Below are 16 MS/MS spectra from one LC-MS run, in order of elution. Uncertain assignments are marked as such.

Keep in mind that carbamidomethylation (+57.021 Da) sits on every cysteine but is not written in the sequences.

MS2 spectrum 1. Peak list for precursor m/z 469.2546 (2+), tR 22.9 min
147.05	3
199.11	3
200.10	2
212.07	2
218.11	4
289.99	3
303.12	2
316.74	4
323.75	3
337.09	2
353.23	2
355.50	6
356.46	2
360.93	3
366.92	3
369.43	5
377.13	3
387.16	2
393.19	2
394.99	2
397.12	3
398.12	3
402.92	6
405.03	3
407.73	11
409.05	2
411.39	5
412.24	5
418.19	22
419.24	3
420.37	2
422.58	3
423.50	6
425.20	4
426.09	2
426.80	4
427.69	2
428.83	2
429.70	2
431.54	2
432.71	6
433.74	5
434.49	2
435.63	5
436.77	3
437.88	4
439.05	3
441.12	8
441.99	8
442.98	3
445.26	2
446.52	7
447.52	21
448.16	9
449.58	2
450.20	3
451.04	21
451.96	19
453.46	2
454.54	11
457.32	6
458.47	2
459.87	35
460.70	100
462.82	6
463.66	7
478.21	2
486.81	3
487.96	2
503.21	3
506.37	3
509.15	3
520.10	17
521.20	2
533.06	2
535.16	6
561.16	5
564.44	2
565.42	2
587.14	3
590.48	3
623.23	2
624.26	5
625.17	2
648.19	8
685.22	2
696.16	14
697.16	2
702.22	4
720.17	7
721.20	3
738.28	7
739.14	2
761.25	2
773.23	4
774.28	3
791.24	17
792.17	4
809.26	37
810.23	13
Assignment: KLM[Dioxidation]DSIAK
Match confidence: 90%
Close rivals: none found
Peak annotations: y_1+ = 147.05, y_2+ = 218.11, y_4+ = 418.19, y_6+ = 696.16, y_7+ = 809.26, b_4+ = 520.10, b_6+ = 720.17, b_7+ = 791.24, b_6-H2O+ = 702.22, b_7-H2O+ = 773.23, a_3+ = 377.13, prec-H2O++ = 459.87, y_4+ 13C = 419.24, b_4+ 13C = 521.20, y_6+ 13C = 697.16, b_6+ 13C = 721.20, y_7+ 13C = 810.23

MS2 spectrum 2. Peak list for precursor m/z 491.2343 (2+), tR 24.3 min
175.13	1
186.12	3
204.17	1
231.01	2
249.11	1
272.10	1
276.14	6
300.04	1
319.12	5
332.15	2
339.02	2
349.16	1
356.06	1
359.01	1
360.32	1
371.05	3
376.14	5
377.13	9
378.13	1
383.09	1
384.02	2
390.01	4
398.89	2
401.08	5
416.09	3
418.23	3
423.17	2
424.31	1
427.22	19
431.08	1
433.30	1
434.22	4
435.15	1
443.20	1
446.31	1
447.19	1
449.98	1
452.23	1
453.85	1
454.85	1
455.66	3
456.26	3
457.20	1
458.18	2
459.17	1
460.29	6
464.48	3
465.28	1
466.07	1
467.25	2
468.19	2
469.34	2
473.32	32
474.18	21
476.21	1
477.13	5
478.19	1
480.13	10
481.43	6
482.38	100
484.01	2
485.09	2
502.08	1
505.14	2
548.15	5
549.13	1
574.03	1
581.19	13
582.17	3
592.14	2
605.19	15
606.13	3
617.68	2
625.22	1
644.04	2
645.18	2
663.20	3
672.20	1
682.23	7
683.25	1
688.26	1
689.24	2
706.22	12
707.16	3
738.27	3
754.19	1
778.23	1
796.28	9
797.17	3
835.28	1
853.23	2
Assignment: GAFTGASAN[Deamidated]GK
Match confidence: 99%
Close rivals: none found
Peak annotations: y_3+ = 319.12, y_6+ = 548.15, y_7+ = 605.19, y_8+ = 706.22, y_9+ = 853.23, y_9++ = 427.22, b_3+ = 276.14, b_4+ = 377.13, b_5+ = 434.22, b_8+ = 663.20, y_2-H2O+ = 186.12, y_8-NH3+ = 689.24, b_5-H2O+ = 416.09, prec-H2O++ = 482.38, b_4+ 13C = 378.13, b_5+ 13C = 435.15, y_6+ 13C = 549.13, y_7+ 13C = 606.13, y_8+ 13C = 707.16

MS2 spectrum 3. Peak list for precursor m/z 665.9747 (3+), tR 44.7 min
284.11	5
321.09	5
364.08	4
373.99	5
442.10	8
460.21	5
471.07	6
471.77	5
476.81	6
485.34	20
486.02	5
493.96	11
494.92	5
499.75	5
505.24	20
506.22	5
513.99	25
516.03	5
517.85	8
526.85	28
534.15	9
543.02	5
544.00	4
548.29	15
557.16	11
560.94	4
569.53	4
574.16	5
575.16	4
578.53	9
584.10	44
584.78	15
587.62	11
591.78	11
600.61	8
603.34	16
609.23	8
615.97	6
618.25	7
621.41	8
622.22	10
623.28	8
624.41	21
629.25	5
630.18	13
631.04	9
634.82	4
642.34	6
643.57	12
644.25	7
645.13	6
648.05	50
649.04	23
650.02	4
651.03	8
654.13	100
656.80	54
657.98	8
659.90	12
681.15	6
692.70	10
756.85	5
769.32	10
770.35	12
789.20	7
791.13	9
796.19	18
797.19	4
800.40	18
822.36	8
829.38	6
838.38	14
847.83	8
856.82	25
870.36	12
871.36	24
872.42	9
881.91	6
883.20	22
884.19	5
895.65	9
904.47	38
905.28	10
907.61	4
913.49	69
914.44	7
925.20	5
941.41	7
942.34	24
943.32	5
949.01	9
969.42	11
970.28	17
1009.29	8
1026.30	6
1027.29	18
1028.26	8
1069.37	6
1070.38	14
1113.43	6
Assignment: VALLSHSNFGSSDCP[Oxidation]SSSK
Match confidence: 65%
Close rivals: none found
Peak annotations: y_3+ = 321.09, y_6+ = 681.15, y_7+ = 796.19, y_8+ = 883.20, y_8++ = 442.10, y_9+ = 970.28, y_10+ = 1027.29, y_11++ = 587.62, y_14++ = 756.85, y_15++ = 800.40, y_16++ = 856.82, y_17++ = 913.49, y_18++ = 949.01, b_3+ = 284.11, b_6+ = 621.41, b_8+ = 822.36, b_9+ = 969.42, b_9++ = 485.34, b_10+ = 1026.30, b_11+ = 1113.43, b_11++ = 557.16, b_12++ = 600.61, b_16++ = 838.38, b_17++ = 881.91, y_17-H2O++ = 904.47, b_10++ or y_10++ = 513.99, b_6-H2O+ or y_17-H2O+++ = 603.34, prec-H2O+++ = 659.90, y_7+ 13C = 797.19, y_8+ 13C = 884.19, y_10+ 13C = 1028.26

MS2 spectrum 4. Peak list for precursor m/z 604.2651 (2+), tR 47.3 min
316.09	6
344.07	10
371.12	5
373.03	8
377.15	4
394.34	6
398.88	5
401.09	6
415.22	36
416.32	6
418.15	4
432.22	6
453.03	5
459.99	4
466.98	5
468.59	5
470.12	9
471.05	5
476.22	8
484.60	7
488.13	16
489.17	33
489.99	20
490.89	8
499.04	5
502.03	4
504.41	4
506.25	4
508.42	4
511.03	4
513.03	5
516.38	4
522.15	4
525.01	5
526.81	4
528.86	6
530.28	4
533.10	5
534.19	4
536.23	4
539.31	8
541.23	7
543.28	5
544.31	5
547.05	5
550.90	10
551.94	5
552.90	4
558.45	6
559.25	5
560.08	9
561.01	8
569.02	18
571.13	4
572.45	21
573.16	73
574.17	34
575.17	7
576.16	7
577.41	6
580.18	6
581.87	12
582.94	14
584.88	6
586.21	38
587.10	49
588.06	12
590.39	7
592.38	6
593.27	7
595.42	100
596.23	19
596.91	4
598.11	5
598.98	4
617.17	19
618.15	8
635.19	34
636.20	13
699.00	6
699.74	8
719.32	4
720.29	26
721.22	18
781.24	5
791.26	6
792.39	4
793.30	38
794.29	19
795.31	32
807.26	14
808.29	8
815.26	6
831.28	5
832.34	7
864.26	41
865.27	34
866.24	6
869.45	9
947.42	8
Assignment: DDIGSFPN[Deamidated]GER
Match confidence: 90%
Close rivals: none found
Peak annotations: y_4+ = 476.22, y_5+ = 573.16, y_6+ = 720.29, y_7+ = 807.26, y_8+ = 864.26, y_9++ = 489.17, b_3+ = 344.07, b_4+ = 401.09, b_5+ = 488.13, b_6+ = 635.19, b_5-H2O+ = 470.12, b_6-H2O+ = 617.17, a_3+ = 316.09, a_4+ = 373.03, prec-H2O++ = 595.42, y_5+ 13C = 574.17, b_6-H2O+ 13C = 618.15, b_6+ 13C = 636.20, y_7+ 13C = 808.29

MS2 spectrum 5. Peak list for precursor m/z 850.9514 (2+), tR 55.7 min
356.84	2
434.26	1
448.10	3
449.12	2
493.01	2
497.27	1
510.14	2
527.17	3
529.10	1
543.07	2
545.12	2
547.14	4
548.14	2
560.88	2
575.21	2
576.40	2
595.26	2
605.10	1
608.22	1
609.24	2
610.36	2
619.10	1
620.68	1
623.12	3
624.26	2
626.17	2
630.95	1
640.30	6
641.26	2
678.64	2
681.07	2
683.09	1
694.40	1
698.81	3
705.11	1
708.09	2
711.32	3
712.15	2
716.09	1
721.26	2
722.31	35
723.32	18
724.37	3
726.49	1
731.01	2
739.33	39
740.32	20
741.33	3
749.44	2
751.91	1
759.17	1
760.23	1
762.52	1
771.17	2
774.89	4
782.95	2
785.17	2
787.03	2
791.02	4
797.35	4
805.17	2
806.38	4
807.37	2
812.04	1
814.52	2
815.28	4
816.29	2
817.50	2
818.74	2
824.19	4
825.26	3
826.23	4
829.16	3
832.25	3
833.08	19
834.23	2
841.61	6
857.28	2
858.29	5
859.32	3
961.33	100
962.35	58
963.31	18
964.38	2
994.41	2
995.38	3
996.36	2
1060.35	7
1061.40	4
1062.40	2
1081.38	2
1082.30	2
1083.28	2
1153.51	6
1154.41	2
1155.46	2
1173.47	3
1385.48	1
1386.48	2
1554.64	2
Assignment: VLENALVPPM[Oxidation]GESTVK selected as M+1
Match confidence: 35%
Close rivals: none found
Peak annotations: y_9+ = 961.33, y_10+ = 1060.35, y_11+ = 1173.47, b_5+ = 527.17, b_6+ = 640.30, b_7+ = 739.33, b_5-NH3+ = 510.14, b_7-H2O+ = 721.26, b_7-NH3+ = 722.31, a_7+ = 711.32, b_6+ 13C = 641.26, b_7-NH3+ 13C = 723.32, b_7+ 13C = 740.32, y_9+ 13C = 962.35, y_10+ 13C = 1061.40

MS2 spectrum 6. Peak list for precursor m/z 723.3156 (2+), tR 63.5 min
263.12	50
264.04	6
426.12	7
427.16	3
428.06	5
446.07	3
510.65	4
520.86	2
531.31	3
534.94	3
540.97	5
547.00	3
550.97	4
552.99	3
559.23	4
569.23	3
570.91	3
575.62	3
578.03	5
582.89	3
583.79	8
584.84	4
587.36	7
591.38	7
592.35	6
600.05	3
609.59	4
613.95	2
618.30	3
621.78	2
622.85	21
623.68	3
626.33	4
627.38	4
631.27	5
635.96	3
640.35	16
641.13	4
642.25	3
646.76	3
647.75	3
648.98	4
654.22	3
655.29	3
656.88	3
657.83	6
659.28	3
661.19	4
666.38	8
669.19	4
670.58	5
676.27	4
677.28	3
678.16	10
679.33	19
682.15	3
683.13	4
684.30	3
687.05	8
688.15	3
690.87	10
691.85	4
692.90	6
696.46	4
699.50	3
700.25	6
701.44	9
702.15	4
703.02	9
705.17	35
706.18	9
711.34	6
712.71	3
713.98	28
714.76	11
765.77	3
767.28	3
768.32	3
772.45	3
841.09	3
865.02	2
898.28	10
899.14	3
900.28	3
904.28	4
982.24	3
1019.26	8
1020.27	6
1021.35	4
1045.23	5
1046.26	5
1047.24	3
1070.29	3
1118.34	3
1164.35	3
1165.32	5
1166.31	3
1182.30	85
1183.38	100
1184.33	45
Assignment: ISAQM[Oxidation]GYHDYPF selected as M+1
Match confidence: 99%
Close rivals: none found
Peak annotations: y_2+ = 263.12, y_3+ = 426.12, y_5+ = 678.16, y_7+ = 898.28, y_8+ = 1045.23, y_10++ = 622.85, b_7+ = 767.28, b_8+ = 904.28, b_9+ = 1019.26, b_10+ = 1182.30, b_11++ = 640.35, b_10-H2O+ = 1164.35, b_10-NH3+ = 1165.32, prec-H2O++ = 713.98, y_7+ 13C = 899.14, b_9+ 13C = 1020.27, b_10-NH3+ 13C = 1166.31

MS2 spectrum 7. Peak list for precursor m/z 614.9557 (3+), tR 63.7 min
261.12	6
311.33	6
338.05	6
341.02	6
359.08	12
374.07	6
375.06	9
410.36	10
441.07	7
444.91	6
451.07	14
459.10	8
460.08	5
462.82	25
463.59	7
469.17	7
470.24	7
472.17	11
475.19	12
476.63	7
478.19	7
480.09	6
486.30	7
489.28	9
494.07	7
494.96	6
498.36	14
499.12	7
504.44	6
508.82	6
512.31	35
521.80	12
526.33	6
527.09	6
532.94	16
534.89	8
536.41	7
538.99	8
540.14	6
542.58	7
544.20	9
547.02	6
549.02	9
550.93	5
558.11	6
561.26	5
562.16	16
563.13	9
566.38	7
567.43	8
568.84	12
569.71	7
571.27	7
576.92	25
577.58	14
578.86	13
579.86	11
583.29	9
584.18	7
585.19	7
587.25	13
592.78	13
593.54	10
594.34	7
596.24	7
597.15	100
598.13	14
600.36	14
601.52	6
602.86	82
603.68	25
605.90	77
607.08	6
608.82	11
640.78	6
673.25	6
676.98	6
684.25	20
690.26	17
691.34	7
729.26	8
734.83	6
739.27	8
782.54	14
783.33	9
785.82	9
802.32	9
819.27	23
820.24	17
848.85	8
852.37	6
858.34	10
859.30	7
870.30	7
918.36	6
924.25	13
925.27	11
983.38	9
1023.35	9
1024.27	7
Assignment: SGGAWM[Oxidation]GNFVEQSTLNK selected as M+1
Match confidence: 95%
Close rivals: none found
Peak annotations: y_2+ = 261.12, y_3+ = 374.07, y_4+ = 475.19, y_5+ = 562.16, y_6+ = 690.26, y_7+ = 819.27, y_8+ = 918.36, b_5+ = 459.10, b_9+ = 924.25, b_9++ = 462.82, b_10+ = 1023.35, b_10++ = 512.31, b_11++ = 576.92, b_13++ = 684.25, y_5-H2O+ = 544.20, y_6-NH3+ = 673.25, b_5-H2O+ = 441.07, prec-H2O+++ = 608.82, y_6+ 13C = 691.34, b_10+ 13C = 1024.27

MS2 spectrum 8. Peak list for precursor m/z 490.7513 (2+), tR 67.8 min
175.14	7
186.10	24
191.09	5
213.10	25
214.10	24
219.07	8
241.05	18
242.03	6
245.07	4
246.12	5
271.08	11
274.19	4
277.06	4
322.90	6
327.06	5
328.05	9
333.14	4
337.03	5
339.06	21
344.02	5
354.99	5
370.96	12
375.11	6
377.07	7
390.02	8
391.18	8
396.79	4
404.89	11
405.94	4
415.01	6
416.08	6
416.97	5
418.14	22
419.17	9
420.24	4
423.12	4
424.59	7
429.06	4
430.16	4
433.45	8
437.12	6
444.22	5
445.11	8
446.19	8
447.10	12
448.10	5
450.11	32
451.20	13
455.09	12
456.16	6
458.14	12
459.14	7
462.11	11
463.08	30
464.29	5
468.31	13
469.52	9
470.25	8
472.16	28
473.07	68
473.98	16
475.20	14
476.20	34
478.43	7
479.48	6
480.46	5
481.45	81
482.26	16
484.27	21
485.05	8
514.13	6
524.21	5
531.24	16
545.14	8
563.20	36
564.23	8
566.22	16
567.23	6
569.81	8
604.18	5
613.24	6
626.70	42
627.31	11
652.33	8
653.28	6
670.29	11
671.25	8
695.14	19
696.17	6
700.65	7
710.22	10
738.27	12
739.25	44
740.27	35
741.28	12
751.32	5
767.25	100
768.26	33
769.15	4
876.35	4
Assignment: NVGFIGW[Dioxidation]R
Match confidence: 85%
Close rivals: none found
Peak annotations: y_1+ = 175.14, y_3+ = 450.11, y_4+ = 563.20, y_5+ = 710.22, y_6+ = 767.25, b_3+ = 271.08, b_4+ = 418.14, b_5+ = 531.24, y_2-H2O+ = 375.11, b_5-NH3+ = 514.13, a_2+ = 186.10, prec-H2O++ = 481.45, y_3+ 13C = 451.20, y_4+ 13C = 564.23, y_6+ 13C = 768.26

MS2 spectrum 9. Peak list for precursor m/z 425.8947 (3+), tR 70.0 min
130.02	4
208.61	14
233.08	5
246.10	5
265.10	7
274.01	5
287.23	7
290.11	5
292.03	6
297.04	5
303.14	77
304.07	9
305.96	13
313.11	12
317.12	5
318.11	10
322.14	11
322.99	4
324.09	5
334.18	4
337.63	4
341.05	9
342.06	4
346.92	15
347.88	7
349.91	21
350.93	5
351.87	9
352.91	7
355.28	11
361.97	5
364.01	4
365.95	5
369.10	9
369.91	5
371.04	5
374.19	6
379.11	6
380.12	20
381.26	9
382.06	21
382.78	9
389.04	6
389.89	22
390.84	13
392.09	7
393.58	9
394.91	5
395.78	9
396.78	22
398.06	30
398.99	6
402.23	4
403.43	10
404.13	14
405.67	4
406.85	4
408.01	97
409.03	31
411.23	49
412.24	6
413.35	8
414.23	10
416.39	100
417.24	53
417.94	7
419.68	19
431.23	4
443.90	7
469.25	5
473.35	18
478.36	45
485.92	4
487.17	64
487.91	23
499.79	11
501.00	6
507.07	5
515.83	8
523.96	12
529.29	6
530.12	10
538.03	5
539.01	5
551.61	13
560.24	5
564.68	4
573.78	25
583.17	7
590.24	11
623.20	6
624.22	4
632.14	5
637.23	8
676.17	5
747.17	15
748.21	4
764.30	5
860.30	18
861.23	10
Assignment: KW[Dioxidation]DLGDIIGAR
Match confidence: 70%
Close rivals: none found
Peak annotations: y_2+ = 246.10, y_3+ = 303.14, y_4+ = 416.39, y_4++ = 208.61, y_5+ = 529.29, y_5++ = 265.10, y_8++ = 408.01, b_2+ = 346.92, b_5+ = 632.14, b_6+ = 747.17, b_7+ = 860.30, b_8++ = 487.17, b_9++ = 515.83, b_10++ = 551.61, y_4-H2O+ = 398.06, b_8-H2O++ = 478.36, y_4-H2O+ 13C = 398.99, b_6+ 13C = 748.21, b_7+ 13C = 861.23

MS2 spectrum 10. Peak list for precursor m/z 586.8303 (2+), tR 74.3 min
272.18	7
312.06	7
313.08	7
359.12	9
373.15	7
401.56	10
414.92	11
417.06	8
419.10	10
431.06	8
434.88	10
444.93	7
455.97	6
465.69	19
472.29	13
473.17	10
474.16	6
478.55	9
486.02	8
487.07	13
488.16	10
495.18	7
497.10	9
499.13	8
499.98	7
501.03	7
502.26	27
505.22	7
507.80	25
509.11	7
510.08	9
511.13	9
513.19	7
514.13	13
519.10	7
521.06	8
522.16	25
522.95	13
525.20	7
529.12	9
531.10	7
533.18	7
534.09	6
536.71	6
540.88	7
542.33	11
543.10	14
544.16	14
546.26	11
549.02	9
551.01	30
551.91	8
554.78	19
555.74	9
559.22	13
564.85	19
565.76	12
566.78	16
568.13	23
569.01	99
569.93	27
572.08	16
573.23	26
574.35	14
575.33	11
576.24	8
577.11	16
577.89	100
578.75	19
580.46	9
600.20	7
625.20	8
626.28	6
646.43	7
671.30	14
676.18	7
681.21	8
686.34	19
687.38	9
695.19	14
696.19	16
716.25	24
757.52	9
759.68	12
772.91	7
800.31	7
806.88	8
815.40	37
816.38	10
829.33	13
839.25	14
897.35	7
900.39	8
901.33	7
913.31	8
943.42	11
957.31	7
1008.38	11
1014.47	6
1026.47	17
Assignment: ASAQELAEILK
Match confidence: 99%
Close rivals: none found
Peak annotations: y_3+ = 373.15, y_4+ = 502.26, y_5+ = 573.23, y_6+ = 686.34, y_7+ = 815.40, y_8+ = 943.42, y_8++ = 472.29, y_9+ = 1014.47, y_9++ = 507.80, b_5+ = 487.07, b_6+ = 600.20, b_7+ = 671.30, b_8+ = 800.31, b_9+ = 913.31, b_10+ = 1026.47, prec-H2O++ = 577.89, y_6+ 13C = 687.38, y_7+ 13C = 816.38

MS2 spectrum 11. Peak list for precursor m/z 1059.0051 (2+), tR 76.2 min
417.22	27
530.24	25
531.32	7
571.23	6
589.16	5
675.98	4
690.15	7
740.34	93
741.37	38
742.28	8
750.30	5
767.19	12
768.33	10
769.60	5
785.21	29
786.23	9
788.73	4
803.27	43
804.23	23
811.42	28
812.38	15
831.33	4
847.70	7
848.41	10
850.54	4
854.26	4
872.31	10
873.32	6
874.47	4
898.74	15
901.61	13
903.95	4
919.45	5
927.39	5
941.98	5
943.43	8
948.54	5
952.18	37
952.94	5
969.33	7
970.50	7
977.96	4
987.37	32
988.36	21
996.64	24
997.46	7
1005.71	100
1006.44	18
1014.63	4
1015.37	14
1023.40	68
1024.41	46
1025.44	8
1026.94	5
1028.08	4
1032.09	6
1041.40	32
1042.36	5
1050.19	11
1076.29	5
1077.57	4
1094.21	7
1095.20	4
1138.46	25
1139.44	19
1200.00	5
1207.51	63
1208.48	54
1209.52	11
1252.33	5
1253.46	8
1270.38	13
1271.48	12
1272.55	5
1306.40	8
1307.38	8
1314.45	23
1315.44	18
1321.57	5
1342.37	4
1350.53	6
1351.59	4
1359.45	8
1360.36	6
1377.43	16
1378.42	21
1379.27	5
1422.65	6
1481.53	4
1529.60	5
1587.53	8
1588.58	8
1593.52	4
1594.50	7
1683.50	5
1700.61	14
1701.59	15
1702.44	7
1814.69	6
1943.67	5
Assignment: no peptide assigned

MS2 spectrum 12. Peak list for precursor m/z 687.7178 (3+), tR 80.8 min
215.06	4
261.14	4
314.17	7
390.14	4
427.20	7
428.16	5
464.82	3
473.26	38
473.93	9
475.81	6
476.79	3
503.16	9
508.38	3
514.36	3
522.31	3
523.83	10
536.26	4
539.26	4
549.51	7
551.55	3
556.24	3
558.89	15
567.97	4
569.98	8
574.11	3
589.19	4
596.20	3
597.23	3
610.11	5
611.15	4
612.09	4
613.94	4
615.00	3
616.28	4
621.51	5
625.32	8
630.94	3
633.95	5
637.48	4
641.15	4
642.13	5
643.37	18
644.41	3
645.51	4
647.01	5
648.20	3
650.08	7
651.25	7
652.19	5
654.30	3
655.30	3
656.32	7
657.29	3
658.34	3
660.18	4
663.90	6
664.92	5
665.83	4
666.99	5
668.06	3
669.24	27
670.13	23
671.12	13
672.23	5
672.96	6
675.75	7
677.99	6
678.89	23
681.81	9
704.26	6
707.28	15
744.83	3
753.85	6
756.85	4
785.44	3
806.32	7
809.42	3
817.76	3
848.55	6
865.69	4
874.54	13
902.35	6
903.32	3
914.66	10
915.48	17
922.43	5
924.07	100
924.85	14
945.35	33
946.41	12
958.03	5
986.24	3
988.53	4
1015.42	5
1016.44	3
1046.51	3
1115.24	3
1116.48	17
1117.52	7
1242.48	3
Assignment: TIVIKPSEFTPNNAIAFAK
Match confidence: 99%
Close rivals: none found
Peak annotations: y_9+ = 945.35, y_9++ = 473.26, y_10+ = 1046.51, y_10++ = 523.83, y_16++ = 874.54, y_17++ = 924.07, b_2+ = 215.06, b_3+ = 314.17, b_4+ = 427.20, b_9+ = 1015.42, b_10+ = 1116.48, b_10++ = 558.89, y_17-NH3++ or y_17-H2O++ = 915.48, prec-H2O+++ = 681.81, y_9+ 13C = 946.41, b_9+ 13C = 1016.44, b_10+ 13C = 1117.52

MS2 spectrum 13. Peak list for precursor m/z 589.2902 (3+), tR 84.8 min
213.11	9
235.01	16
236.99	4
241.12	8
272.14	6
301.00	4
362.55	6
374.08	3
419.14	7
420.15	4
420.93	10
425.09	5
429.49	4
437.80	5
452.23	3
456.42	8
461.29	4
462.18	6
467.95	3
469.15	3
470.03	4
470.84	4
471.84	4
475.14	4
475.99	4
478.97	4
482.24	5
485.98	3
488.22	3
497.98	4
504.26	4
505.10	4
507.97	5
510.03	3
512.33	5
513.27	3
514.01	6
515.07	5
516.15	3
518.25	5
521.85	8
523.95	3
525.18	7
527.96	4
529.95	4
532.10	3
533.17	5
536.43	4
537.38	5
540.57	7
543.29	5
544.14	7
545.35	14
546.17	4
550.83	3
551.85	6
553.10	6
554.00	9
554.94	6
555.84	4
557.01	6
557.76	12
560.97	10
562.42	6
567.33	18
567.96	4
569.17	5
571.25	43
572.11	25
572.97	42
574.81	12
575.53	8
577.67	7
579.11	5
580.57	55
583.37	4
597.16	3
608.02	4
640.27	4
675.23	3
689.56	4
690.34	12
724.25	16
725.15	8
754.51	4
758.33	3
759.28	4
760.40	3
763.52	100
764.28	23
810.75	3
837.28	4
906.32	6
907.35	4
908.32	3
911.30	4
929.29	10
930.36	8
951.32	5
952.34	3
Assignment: [Delta:H(2)C(2)]-DVFVHFSAIQNDGYK
Match confidence: 70%
Close rivals: none found
Peak annotations: y_4+ = 482.24, y_6+ = 724.25, y_7+ = 837.28, y_12++ = 690.34, y_13++ = 763.52, b_2+ = 241.12, b_8+ = 929.29, b_7-H2O++ = 420.93, b_8-H2O++ = 456.42, a_2+ = 213.11, y_6+ 13C = 725.15

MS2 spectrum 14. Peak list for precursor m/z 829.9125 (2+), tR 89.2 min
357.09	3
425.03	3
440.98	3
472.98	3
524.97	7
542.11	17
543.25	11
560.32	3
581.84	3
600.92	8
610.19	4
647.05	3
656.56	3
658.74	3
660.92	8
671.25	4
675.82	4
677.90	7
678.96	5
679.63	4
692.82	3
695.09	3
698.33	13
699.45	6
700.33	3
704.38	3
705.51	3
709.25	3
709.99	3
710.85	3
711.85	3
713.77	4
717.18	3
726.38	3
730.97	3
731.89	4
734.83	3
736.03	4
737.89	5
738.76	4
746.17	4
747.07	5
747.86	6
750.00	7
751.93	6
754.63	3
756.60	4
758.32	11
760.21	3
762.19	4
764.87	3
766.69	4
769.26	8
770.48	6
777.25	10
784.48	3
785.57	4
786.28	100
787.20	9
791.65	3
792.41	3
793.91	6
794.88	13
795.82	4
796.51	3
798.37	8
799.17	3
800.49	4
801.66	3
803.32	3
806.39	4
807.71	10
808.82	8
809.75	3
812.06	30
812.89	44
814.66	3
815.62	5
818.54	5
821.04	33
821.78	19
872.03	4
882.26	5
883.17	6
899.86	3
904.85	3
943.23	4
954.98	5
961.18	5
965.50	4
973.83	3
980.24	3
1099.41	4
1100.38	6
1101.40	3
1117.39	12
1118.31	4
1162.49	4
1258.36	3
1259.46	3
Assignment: SVDVGTW[Dioxidation]IAGVGYRF
Match confidence: 90%
Close rivals: none found
Peak annotations: y_4+ = 542.11, y_6+ = 698.33, y_7+ = 769.26, y_8+ = 882.26, y_9+ = 1100.38, y_14++ = 786.28, b_7+ = 777.25, b_11+ = 1117.39, b_11-H2O+ = 1099.41, prec-H2O++ = 821.04, prec-NH3++ = 821.78, y_6+ 13C = 699.45, y_9+ 13C = 1101.40, b_11+ 13C = 1118.31

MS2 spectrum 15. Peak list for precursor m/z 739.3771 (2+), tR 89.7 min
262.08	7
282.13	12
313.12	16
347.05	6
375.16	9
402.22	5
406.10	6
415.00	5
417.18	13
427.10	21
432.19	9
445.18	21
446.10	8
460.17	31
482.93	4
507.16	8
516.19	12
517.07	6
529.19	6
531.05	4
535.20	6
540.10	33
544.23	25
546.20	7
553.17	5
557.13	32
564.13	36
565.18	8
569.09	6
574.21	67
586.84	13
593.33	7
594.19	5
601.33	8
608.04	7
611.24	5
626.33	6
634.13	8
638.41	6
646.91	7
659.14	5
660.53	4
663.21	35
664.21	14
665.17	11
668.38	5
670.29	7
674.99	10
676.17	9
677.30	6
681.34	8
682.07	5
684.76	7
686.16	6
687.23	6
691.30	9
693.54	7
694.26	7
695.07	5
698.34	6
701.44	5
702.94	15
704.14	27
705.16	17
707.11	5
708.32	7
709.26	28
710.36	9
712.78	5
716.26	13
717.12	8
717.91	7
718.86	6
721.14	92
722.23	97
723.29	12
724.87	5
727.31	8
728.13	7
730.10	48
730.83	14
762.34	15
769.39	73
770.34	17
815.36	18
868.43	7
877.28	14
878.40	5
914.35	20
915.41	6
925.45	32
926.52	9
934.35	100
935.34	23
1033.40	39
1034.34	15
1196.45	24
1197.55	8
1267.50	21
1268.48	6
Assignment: PLAYVGDVVGTGSSR
Match confidence: 90%
Close rivals: none found
Peak annotations: y_2+ = 262.08, y_4+ = 406.10, y_5+ = 507.16, y_6+ = 564.13, y_7+ = 663.21, y_8+ = 762.34, y_9+ = 877.28, y_10+ = 934.35, y_11+ = 1033.40, y_12+ = 1196.45, y_13+ = 1267.50, y_13++ = 634.13, b_3+ = 282.13, b_4+ = 445.18, b_5+ = 544.23, b_6+ = 601.33, b_7+ = 716.26, b_8+ = 815.36, b_9+ = 914.35, y_6-H2O+ = 546.20, b_4-H2O+ = 427.10, a_4+ = 417.18, a_5+ = 516.19, prec-H2O++ = 730.10, b_4+ 13C = 446.10, y_6+ 13C = 565.18, y_7+ 13C = 664.21, b_7+ 13C = 717.12, y_9+ 13C = 878.40, b_9+ 13C = 915.41, y_10+ 13C = 935.34, y_11+ 13C = 1034.34, y_12+ 13C = 1197.55, y_13+ 13C = 1268.48

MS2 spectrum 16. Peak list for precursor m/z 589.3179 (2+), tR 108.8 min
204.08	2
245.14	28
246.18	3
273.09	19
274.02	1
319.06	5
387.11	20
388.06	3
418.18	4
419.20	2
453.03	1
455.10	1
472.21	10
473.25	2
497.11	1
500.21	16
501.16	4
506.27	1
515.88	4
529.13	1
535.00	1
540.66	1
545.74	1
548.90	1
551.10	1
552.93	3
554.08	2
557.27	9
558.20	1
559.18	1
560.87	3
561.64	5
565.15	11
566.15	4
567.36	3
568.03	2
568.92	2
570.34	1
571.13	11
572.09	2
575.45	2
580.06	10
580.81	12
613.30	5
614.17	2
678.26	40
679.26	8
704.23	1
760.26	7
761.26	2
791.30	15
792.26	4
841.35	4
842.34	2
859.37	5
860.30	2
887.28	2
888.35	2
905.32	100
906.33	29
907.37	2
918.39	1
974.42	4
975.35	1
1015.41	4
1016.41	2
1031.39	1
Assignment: [Delta:H(2)C(2)]-FVNILM[Oxidation]VDGK
Match confidence: 75%
Close rivals: none found
Peak annotations: y_2+ = 204.08, y_3+ = 319.06, y_4+ = 418.18, y_5+ = 565.15, y_6+ = 678.26, y_7+ = 791.30, y_8+ = 905.32, b_2+ = 273.09, b_3+ = 387.11, b_4+ = 500.21, b_5+ = 613.30, b_6+ = 760.26, b_7+ = 859.37, b_8+ = 974.42, y_8-NH3+ = 888.35, b_7-H2O+ = 841.35, a_2+ = 245.14, a_4+ = 472.21, prec-H2O++ = 580.06, b_3+ 13C = 388.06, y_4+ 13C = 419.20, b_4+ 13C = 501.16, y_5+ 13C = 566.15, b_5+ 13C = 614.17, y_6+ 13C = 679.26, b_6+ 13C = 761.26, y_7+ 13C = 792.26, b_7+ 13C = 860.30, y_8+ 13C = 906.33, b_8+ 13C = 975.35

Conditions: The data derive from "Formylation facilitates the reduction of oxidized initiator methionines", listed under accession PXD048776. The biological material was derived from Escherichia coli. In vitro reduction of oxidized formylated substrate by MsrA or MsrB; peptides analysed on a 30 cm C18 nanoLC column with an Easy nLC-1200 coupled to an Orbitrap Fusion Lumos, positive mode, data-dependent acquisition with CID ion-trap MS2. Sample details: method: C18 nanoLC, Orbitrap Fusion Lumos, positive mode, DDA CID. The proteins had been digested by trypsin. Dissociation method: CID. The fragment scans are low resolution (about ±0.5 m/z).